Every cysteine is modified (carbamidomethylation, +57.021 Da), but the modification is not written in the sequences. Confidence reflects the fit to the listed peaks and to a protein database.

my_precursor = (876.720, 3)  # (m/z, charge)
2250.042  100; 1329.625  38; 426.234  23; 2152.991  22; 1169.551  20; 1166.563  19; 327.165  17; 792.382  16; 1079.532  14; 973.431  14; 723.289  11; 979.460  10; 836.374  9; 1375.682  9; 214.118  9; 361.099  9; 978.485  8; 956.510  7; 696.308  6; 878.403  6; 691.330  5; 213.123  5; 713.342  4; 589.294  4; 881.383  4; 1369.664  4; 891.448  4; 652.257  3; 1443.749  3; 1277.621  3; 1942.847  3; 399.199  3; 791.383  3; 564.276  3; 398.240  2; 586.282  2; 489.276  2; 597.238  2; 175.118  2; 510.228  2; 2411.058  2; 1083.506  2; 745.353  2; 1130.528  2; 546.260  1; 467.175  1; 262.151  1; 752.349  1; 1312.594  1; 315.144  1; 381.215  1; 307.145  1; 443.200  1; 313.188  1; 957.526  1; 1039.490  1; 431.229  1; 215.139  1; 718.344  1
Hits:
1. MSCPPLNCSPDSLPVHIAGQCCK (almost certain)
Formula: C107H174N32O35S5
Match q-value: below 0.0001
Organism: Homo sapiens
Measured neutral mass: 2627.138 Da
Stretches of unproven order: M1-C3, P5-L6, N7-S9, P10-D11, S12-L13, P14-V15, G19-Q20, C22-K23
Labelled peaks: 307.145: y2 | 361.099: b3-H2O | 467.175: y3 | 652.257: y5 | 723.289: y6 | 791.383: y14++ | 836.374: y7 | 973.431: y8 | 1169.551: y10 | 1369.664: y12 | 1942.847: y17 | 2152.991: y19 | 2250.042: y20

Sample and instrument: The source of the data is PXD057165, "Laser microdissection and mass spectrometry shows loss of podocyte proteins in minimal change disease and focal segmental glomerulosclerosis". The origin of the sample is Homo sapiens. The sample: material: kidney glomeruli (laser-microdissected, FFPE biopsy); clinical group: membranous nephropathy. The enzyme used for digestion was trypsin. Source instrument: Q Exactive.